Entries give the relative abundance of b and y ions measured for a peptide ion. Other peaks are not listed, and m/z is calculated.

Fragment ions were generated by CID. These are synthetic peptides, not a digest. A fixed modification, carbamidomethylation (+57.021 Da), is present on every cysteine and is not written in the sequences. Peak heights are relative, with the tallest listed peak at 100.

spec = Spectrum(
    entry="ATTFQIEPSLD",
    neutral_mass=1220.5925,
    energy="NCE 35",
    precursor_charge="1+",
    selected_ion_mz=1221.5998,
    mzs=np.array([431.214, 549.267, 560.256, 662.351, 673.340, 791.393, 801.399, 888.446, 948.467, 975.478, 1049.515, 1088.562]),
    intensities=np.array([12.0, 3.0, 18.0, 14.0, 2.0, 99.0, 11.0, 5.0, 10.0, 19.0, 13.0, 100.0]),
    ann=["y4", "b5", "y5", "b6", "y6", "b7", "y7", "b8", "y8", "b9", "y9", "b10"]
)

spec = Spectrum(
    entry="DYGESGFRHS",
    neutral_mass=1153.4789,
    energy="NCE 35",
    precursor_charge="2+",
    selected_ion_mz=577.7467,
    mzs=np.array([243.109, 279.098, 336.119, 345.670, 399.210, 410.191, 438.702, 465.162, 520.233, 525.225, 546.278, 552.194, 603.300, 609.215, 690.332, 756.284, 819.374, 876.396, 912.385]),
    intensities=np.array([3.0, 13.0, 11.0, 3.0, 10.0, 4.0, 39.0, 8.0, 100.0, 35.0, 10.0, 3.0, 23.0, 1.0, 52.0, 2.0, 8.0, 30.0, 15.0]),
    ann=["y2", "b2", "b3", "y6^2", "y3", "y7^2", "y8^2", "b4", "y9^2", "b9^2", "y4", "b5", "y5", "b6", "y6", "b7", "y7", "y8", "b8"]
)

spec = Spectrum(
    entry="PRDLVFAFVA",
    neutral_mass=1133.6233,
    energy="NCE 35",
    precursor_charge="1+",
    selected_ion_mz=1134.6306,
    mzs=np.array([369.188, 482.272, 554.297, 581.341, 653.366, 728.409, 766.450, 799.446, 881.477, 946.515, 1037.578, 1045.583]),
    intensities=np.array([19.0, 10.0, 4.0, 18.0, 1.0, 30.0, 1.0, 36.0, 4.0, 88.0, 17.0, 100.0]),
    ann=["b3", "b4", "y5", "b5", "y6", "b6", "y7", "b7", "y8", "b8", "y9", "b9"]
)

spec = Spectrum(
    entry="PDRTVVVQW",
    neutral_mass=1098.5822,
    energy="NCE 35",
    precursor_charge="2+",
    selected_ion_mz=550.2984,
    mzs=np.array([205.097, 333.156, 334.690, 369.188, 384.224, 432.224, 444.259, 448.253, 470.236, 501.772, 531.293, 569.304, 668.373, 731.409, 767.441, 887.510, 895.500]),
    intensities=np.array([25.0, 24.0, 5.0, 4.0, 15.0, 14.0, 1.0, 100.0, 3.0, 1.0, 7.0, 17.0, 63.0, 1.0, 92.0, 2.0, 79.0]),
    ann=["y1", "y2", "b6^2", "b3", "b7^2", "y3", "y7^2", "b8^2", "b4", "y8^2", "y4", "b5", "b6", "y6", "b7", "y7", "b8"]
)

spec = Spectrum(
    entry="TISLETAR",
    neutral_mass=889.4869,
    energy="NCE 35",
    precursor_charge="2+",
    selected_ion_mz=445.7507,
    mzs=np.array([175.119, 215.139, 246.156, 302.171, 338.685, 347.204, 415.255, 476.246, 544.298, 589.330, 676.362]),
    intensities=np.array([1.0, 30.0, 1.0, 3.0, 1.0, 3.0, 2.0, 7.0, 1.0, 5.0, 100.0]),
    ann=["y1", "b2", "y2", "b3", "y6^2", "y3", "b4", "y4", "b5", "y5", "y6"]
)

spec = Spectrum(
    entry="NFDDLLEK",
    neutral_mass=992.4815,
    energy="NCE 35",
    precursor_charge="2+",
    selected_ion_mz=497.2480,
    mzs=np.array([147.113, 262.119, 276.155, 377.146, 389.239, 440.227, 492.173, 502.324, 605.257, 617.350, 718.341, 732.377, 847.383, 879.446]),
    intensities=np.array([2.0, 26.0, 5.0, 2.0, 7.0, 15.0, 1.0, 2.0, 2.0, 9.0, 3.0, 100.0, 3.0, 3.0]),
    ann=["y1", "b2", "y2", "b3", "y3", "y7^2", "b4", "y4", "b5", "y5", "b6", "y6", "b7", "y7"]
)

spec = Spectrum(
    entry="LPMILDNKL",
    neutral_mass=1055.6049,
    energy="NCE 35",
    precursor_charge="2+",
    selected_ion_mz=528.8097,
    mzs=np.array([211.144, 245.137, 260.197, 342.185, 358.221, 374.240, 423.741, 455.269, 463.262, 472.268, 489.267, 568.353, 602.351, 683.380, 715.435, 797.423, 846.475, 925.518, 943.528]),
    intensities=np.array([6.0, 3.0, 2.0, 16.0, 2.0, 23.0, 6.0, 27.0, 14.0, 100.0, 13.0, 13.0, 40.0, 25.0, 21.0, 4.0, 23.0, 7.0, 10.0]),
    ann=["b2", "y4^2", "y2", "b3", "y6^2", "y3", "y7^2", "b4", "b8^2", "y8^2", "y4", "b5", "y5", "b6", "y6", "b7", "y7", "b8", "y8"]
)

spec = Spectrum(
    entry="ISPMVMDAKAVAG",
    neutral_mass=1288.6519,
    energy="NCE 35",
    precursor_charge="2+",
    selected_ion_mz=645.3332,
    mzs=np.array([201.123, 429.217, 445.277, 516.314, 522.764, 528.285, 545.275, 572.299, 588.791, 607.817, 631.341, 659.326, 762.381, 774.352, 845.390, 861.450, 973.485, 992.490, 1044.522, 1089.543, 1143.590]),
    intensities=np.array([1.0, 2.0, 3.0, 5.0, 5.0, 12.0, 100.0, 27.0, 4.0, 23.0, 8.0, 7.0, 16.0, 4.0, 5.0, 6.0, 2.0, 1.0, 9.0, 5.0, 16.0]),
    ann=["b2", "b4", "y5", "y6", "b10^2", "b5", "y11^2", "b11^2", "y12^2", "b12^2", "y7", "b6", "y8", "b7", "b8", "y9", "b9", "y10", "b10", "y11", "b11"]
)

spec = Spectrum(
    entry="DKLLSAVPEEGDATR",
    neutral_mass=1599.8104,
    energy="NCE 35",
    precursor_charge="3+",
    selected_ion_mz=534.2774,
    mzs=np.array([364.221, 437.699, 462.231, 470.297, 487.233, 519.252, 522.751, 541.790, 566.267, 628.366, 648.295, 679.352, 727.435, 777.337, 874.390]),
    intensities=np.array([4.0, 100.0, 1.0, 5.0, 4.0, 6.0, 1.0, 1.0, 4.0, 9.0, 3.0, 1.0, 38.0, 1.0, 11.0]),
    ann=["b7^2", "y8^2", "y4", "b4", "y9^2", "y5", "y10^2", "b10^2", "y11^2", "b6", "y6", "y13^2", "b7", "y7", "y8"]
)

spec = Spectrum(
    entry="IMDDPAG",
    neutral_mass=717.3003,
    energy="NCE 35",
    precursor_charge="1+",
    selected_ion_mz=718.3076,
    mzs=np.array([244.129, 245.132, 359.156, 360.159, 474.183, 475.186, 572.238, 605.224, 643.276]),
    intensities=np.array([63.0, 8.0, 18.0, 5.0, 17.0, 63.0, 29.0, 10.0, 100.0]),
    ann=["y3", "b2", "y4", "b3", "y5", "b4", "b5", "y6", "b6"]
)

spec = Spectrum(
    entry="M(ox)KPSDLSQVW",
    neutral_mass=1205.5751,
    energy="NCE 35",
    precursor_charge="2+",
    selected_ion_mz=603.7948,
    mzs=np.array([205.097, 276.138, 304.166, 344.670, 373.190, 388.186, 432.224, 452.216, 460.222, 501.750, 519.256, 530.277, 575.249, 632.340, 688.333, 747.367, 775.365, 834.399, 903.424, 931.452, 1002.492]),
    intensities=np.array([35.0, 12.5, 22.5, 5.0, 15.0, 2.5, 5.0, 26.2, 7.5, 100.0, 8.8, 11.2, 52.5, 7.5, 10.0, 7.5, 5.0, 3.8, 38.7, 16.2, 81.2]),
    ann=["y1", "b2", "y2", "b6^2", "b3", "b7^2", "y3", "b8^2", "b4", "b9^2", "y4", "y9^2", "b5", "y5", "b6", "y6", "b7", "y7", "b8", "y8", "b9"]
)

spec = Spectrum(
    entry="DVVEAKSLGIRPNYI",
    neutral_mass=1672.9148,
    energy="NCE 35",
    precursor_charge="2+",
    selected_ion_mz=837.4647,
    mzs=np.array([314.171, 443.214, 506.261, 514.251, 580.843, 584.838, 616.362, 642.346, 662.362, 680.883, 690.386, 729.378, 730.417, 771.917, 775.446, 779.951, 832.468, 842.462, 899.483, 945.552, 1012.567, 1032.584, 1160.679, 1168.668, 1231.716, 1360.758, 1459.827]),
    intensities=np.array([4.0, 9.0, 14.0, 11.0, 4.0, 1.0, 12.0, 3.0, 41.0, 6.0, 6.0, 11.0, 22.0, 11.0, 13.0, 18.0, 10.0, 2.0, 2.0, 32.0, 10.0, 100.0, 29.0, 30.0, 20.0, 10.0, 2.0]),
    ann=["b3", "b4", "y4", "b5", "y10^2", "b11^2", "y11^2", "b6", "y5", "y12^2", "b13^2", "b7", "y13^2", "b14^2", "y6", "y14^2", "y7", "b8", "b9", "y8", "b10", "y9", "y10", "b11", "y11", "y12", "y13"]
)

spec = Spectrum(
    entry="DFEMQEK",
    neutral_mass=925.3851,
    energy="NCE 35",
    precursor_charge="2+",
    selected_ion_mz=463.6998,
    mzs=np.array([147.113, 263.103, 276.155, 392.145, 404.214, 406.186, 523.186, 535.254, 651.244, 664.297, 780.287]),
    intensities=np.array([1.0, 35.0, 4.0, 16.0, 8.0, 4.0, 3.0, 34.0, 2.0, 100.0, 4.0]),
    ann=["y1", "b2", "y2", "b3", "y3", "y6^2", "b4", "y4", "b5", "y5", "b6"]
)